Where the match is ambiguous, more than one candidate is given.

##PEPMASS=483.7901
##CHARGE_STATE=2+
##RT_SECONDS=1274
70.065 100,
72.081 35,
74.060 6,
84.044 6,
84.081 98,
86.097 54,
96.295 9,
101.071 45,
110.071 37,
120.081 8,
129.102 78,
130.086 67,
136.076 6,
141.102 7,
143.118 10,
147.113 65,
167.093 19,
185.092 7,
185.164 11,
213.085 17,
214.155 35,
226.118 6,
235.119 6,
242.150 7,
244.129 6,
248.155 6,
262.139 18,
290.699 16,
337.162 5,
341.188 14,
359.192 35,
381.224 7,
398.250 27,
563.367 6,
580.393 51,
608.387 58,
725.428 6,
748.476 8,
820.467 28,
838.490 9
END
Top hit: (cam)-ALRPLPDK - likely
Neutral mass: 965.566 Da
Annotation: 147.113 y1; 262.139 y2; 359.192 y3; 725.428 y6; 242.150 b2; 398.250 b3; 248.155 b4 2+; 608.387 b5; 820.467 b7; 129.102 y1-H2O; 130.086 y1-NH3; 244.129 y2-H2O; 381.224 b3-NH3; 101.071 a1; 214.155 a2; 580.393 a5; 185.092 int PD-CO; 213.085 int PD; 70.065 immonium P; 84.081 immonium K-NH3; 86.097 immonium L/I

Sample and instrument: Organism of origin: Escherichia coli. Digestion of the proteins employed trypsin. Setup: Q Exactive, HCD.